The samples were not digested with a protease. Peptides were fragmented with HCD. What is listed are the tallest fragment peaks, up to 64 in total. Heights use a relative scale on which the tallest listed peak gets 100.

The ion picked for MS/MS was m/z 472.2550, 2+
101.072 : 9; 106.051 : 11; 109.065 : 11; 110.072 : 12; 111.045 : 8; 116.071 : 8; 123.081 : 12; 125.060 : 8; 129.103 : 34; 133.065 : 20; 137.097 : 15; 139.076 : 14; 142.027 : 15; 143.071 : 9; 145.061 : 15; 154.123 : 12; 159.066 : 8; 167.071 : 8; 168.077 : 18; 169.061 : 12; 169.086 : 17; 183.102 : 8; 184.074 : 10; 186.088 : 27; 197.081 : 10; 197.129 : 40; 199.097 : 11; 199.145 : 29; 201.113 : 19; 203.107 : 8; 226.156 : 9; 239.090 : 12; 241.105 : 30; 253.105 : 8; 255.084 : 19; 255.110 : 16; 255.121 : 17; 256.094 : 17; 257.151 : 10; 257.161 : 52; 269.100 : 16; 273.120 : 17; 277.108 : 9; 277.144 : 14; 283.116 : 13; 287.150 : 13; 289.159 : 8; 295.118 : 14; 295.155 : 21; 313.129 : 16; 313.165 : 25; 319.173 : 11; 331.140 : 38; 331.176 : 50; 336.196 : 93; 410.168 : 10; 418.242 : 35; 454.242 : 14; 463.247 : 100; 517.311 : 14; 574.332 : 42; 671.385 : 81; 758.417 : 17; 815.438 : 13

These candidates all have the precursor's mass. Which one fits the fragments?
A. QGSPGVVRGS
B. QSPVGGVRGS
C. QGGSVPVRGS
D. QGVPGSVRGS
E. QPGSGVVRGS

Chosen: A (QGSPGVVRGS). b and y ions matched to peaks: 11 for A, 4 for B, 6 for C, 6 for D and 6 for E.

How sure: 99%
Labelled peaks: {"y(1)+": 106.05, "y(3)+": 319.17, "y(4)+": 418.24, "y(5)+": 517.31, "y(6)+": 574.33, "y(7)+": 671.39, "y(7)++": 336.20, "y(8)+": 758.42, "y(9)+": 815.44, "b(2)+": 186.09, "b(3)+": 273.12, "y(2)-H2O+": 145.06, "b(2)-H2O+": 168.08, "b(2)-NH3+": 169.06, "b(3)-H2O+": 255.11, "b(3)-NH3+": 256.09, "b(5)-NH3+": 410.17, "a(1)+": 101.07, "precursor-H2O++": 463.25, "VV internal": 199.15}